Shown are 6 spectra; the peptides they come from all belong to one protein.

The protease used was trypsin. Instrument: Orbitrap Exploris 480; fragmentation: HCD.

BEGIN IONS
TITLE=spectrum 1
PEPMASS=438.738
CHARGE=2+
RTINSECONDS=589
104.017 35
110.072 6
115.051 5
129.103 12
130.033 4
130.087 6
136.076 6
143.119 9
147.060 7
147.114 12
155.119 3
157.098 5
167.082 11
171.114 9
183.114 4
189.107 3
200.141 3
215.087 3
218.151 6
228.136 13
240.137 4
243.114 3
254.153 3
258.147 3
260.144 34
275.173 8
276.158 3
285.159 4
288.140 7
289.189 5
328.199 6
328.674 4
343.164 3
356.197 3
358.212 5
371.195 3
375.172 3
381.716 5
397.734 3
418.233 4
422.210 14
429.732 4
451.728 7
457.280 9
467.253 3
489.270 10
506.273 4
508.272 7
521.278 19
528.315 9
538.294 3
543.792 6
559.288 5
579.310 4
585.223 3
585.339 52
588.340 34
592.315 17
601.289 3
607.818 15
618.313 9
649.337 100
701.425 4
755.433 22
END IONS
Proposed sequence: GGLGAVM[Oxidation]GAK
Confidence: 0.99
Ion assignments:
b2 115.05
y1-H2O 129.10
y1-NH3 130.09
y1 147.11
a3 200.14
y2 218.15
b3 228.14
y3-NH3 258.15
y3 275.17
b4 285.16
a5 328.20
b5 356.20
y4-CH4SO 358.21
internal-GAVM[Oxidation] 375.17
y8++ 381.72
y4 422.21
p-H2O++ 429.73
y5-CH4SO 457.28
y5 521.28
y6-CH4SO 528.32
y7-CH4SO 585.34
y6 592.32
y7 649.34

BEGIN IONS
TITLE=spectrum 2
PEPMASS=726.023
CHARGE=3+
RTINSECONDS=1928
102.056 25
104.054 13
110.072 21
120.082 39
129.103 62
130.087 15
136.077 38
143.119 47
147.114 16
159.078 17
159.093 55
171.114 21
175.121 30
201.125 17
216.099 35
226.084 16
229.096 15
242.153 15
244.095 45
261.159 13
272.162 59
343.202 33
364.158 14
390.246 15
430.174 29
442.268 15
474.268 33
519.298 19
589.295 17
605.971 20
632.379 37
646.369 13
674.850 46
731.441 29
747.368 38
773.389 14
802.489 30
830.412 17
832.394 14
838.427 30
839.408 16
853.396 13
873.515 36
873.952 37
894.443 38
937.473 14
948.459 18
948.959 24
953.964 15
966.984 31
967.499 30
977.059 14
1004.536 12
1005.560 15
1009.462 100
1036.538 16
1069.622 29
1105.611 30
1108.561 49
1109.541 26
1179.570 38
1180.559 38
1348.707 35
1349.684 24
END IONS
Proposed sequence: NEWANNVGGETMAAVIESRK
Confidence: 0.99
Ion assignments:
imm(E) 102.06
imm(M) 104.05
y1-H2O 129.10
y1-NH3 130.09
y1 147.11
imm(W) 159.09
a2 216.10
b2-H2O 226.08
internal-AAV 242.15
b2 244.10
y3 390.25
b3 430.17
y4 519.30
y5 632.38
y13++ 674.85
y6 731.44
y7 802.49
y16++ 838.43
y8 873.52
y17++ 873.95
y18++ 966.98
y9 1004.54
y10 1105.61
y13 1348.71

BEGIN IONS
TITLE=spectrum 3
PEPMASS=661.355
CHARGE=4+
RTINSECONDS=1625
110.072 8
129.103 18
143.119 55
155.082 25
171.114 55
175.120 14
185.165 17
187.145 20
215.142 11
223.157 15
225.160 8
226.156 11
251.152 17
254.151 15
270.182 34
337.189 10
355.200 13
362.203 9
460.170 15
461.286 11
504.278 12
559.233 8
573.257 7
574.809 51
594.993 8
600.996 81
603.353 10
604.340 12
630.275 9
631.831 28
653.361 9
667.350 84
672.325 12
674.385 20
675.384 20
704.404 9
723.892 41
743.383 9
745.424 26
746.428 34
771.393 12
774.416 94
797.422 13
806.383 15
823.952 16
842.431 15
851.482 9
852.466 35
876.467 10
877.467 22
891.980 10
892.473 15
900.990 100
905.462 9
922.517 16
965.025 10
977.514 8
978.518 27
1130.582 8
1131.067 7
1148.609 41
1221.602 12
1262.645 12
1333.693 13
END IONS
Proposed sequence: AVVIDDTGAPGVTIANPEAFKDASKR
Confidence: 0.99
Ion assignments:
a2 143.12
internal-PG 155.08
b2 171.11
y1 175.12
internal-TI-CO 187.15
internal-TI 215.14
internal-PGV 254.15
b3 270.18
internal-PGVT 355.20
y4 461.29
y10++ 574.81
y17+++ 601.00
y11++ 631.83
y12++ 667.35
y6 704.40
y13++ 723.89
b8 771.39
y14++ 774.42
y15++ 823.95
b9 842.43
y7 851.48
y16++ 852.47
y17-H2O++ 891.98
y17-NH3++ 892.47
y17++ 900.99
y8 922.52
y19++ 965.03
y10 1148.61
y11 1262.65
y12 1333.69

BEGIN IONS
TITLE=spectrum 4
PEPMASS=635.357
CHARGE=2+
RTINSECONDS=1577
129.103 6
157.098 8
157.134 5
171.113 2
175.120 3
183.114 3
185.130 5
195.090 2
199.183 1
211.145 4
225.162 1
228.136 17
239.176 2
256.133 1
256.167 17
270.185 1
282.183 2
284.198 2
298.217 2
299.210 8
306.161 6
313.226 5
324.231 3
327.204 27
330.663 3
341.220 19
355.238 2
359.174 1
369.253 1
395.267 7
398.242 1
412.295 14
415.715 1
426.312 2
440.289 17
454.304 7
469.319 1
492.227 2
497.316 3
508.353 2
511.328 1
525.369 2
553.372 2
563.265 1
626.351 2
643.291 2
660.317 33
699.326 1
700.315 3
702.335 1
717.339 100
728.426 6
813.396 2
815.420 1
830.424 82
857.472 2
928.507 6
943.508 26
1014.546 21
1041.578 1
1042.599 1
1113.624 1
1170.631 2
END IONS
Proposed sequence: VGVAIIGPAGEMR
Confidence: 0.99
Ion assignments:
a2 129.10
b2 157.10
internal-AI-CO 157.13
internal-VA 171.11
y1 175.12
internal-AI 185.13
internal-GVA 228.14
b3 256.17
internal-VAI 284.20
internal-AII 298.22
a4 299.21
y2 306.16
b4 327.20
y6++ 330.66
internal-GVAI 341.22
internal-AIIG 355.24
y7++ 359.17
a5 412.30
y8++ 415.72
b5 440.29
y4 492.23
b6 553.37
y5 563.27
p-H2O++ 626.35
y6-NH3 643.29
y6 660.32
y7-H2O 699.33
y7-NH3 700.32
y7 717.34
y8-NH3 813.40
y8 830.42
y9 943.51
y10 1014.55
y11 1113.62
y12 1170.63

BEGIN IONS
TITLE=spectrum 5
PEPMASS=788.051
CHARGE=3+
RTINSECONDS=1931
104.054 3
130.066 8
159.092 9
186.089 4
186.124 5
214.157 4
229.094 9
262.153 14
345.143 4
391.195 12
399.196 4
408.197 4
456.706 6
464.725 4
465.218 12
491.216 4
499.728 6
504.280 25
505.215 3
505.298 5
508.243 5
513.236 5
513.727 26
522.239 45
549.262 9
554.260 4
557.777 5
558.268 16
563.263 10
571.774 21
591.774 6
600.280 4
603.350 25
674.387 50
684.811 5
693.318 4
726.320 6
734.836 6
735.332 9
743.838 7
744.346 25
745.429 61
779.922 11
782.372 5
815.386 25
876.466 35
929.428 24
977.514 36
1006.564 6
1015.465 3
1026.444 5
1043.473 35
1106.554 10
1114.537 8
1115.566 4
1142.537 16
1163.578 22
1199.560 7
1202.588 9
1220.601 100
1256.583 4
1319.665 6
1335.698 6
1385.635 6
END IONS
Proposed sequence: TGRNEWANNVGGETMAAVIESR
Confidence: 0.99
Ion assignments:
imm(M) 104.05
imm(W) 159.09
internal-AN 186.09
internal-NN 229.09
y2 262.15
internal-GGET 345.14
y3 391.20
b7++ 408.20
b8-NH3++ 456.71
b8++ 465.22
y4 504.28
b9-H2O++ 513.24
b9-NH3++ 513.73
b9++ 522.24
b5 558.27
b10-NH3++ 563.26
b10++ 571.77
b11-NH3++ 591.77
b11++ 600.28
y5 603.35
y6 674.39
b13-NH3++ 684.81
b13++ 693.32
b14-H2O++ 734.84
b14-NH3++ 735.33
b14++ 743.84
b6 744.35
y7 745.43
p-NH3+++ 782.37
b7 815.39
y8 876.47
b8 929.43
y9 977.51
b9-NH3 1026.44
b9 1043.47
y10 1106.55
b10 1142.54
y11 1163.58
b11 1199.56
y12-H2O 1202.59
y12 1220.60
b12 1256.58
y13 1319.67
b13 1385.64

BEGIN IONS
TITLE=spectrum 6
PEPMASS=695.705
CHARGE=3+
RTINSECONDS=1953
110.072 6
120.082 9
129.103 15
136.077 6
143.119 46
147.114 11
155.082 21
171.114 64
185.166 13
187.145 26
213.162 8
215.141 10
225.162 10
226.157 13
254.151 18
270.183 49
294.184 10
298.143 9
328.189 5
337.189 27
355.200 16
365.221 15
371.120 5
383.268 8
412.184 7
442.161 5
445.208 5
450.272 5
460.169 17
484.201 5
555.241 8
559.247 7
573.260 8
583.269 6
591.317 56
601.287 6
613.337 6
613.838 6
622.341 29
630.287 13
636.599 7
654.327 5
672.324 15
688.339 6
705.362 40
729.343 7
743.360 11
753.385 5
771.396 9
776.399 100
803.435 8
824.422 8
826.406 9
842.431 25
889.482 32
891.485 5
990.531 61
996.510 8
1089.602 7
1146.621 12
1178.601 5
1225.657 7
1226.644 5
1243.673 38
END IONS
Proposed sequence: AVVIDDTGAPGVTIANPEAFK
Confidence: 0.99
Ion assignments:
imm(F) 120.08
y1-H2O 129.10
a2 143.12
y1 147.11
internal-PG 155.08
b2 171.11
internal-VI-CO 185.17
internal-TI-CO 187.15
internal-VI 213.16
internal-TI 215.14
internal-PGV 254.15
b3 270.18
y2 294.18
internal-PEA 298.14
internal-VID 328.19
internal-PGVT 355.20
y3 365.22
b4 383.27
internal-ANPE 412.18
internal-PEAF 445.21
y5 591.32
y12-H2O++ 613.34
y12-H2O++ M+1 613.84
y12++ 622.34
y6-NH3 688.34
y6 705.36
b8-H2O 753.39
b8 771.40
y7 776.40
b9-H2O 824.42
b9 842.43
y8 889.48
y9 990.53
b11 996.51
y10 1089.60
y11 1146.62
y12-H2O 1225.66
y12-NH3 1226.64
y12 1243.67

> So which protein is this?
Aldehyde ferredoxin oxidoreductase (C3Y92_00790, A0A4V0YQC8, Solidesulfovibrio carbinolicus).

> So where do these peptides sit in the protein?
VGVAIIGPAGEMR (154-166), GGLGAVMGAK (187-196), AVVIDDTGAPGVTIANPEAFK (200-220), AVVIDDTGAPGVTIANPEAFKDASKR (200-225), TGRNEWANNVGGETMAAVIESR (265-286), NEWANNVGGETMAAVIESRK (268-287).

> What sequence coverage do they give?
72 of 575 amino acid residues (13%).